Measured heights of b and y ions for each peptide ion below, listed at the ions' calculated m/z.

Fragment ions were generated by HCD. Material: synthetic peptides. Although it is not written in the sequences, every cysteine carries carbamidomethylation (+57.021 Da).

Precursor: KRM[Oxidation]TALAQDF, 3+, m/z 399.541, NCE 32
166.086=100 y1
281.113=21 y2
285.203=2 b2
302.665=16 b5++
359.207=38 b6++
394.726=26 b7++
432.239=2 b3
458.755=6 b8++
516.269=10 b9++
533.286=5 b4
604.324=22 b5
717.408=20 b6
788.445=16 b7

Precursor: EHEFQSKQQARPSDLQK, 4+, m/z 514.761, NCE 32
147.113=100 y1
267.109=61 b2
275.171=11 y2
344.187=6 y6++
388.255=39 y3
396.151=17 b3
457.756=22 y8++
462.588=11 y12+++
505.274=17 y13+++
521.786=17 y9++
554.297=50 y14+++
556.929=39 b14+++
585.815=78 y10++
594.624=28 b15+++
597.311=72 y15+++
637.310=28 b16+++
642.998=11 y16+++
649.862=22 y11++
671.278=11 b5
687.367=28 y6
693.378=44 y12++
757.408=11 y13++
834.890=33 b14++

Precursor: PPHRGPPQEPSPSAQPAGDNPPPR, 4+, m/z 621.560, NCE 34
175.119=5 y1
185.116=1 y3++
195.113=3 b2
233.642=16 y4++
272.172=6 y2
273.151=5 b5++
290.664=1 y5++
332.172=1 b3
369.224=27 y3
394.200=2 b11+++
434.233=3 b8++
455.562=2 b13+++
460.733=57 y9++
466.277=100 y4
479.241=3 b14+++
488.273=6 b4
498.754=23 b9++
545.294=5 b5
547.281=7 b10++
554.278=1 b16+++
580.320=43 y5
590.797=70 b11++
639.323=3 b12++
642.347=1 b6
682.839=54 b13++
695.347=14 y6
718.357=57 b14++
739.400=1 b7
752.369=52 y7
782.387=82 b15++
823.406=24 y8
866.432=3 b17++
867.458=5 b8
920.458=98 y9
952.456=3 b19++
996.501=16 b9
1009.477=3 b20++
1076.530=1 y21++
1180.586=2 b11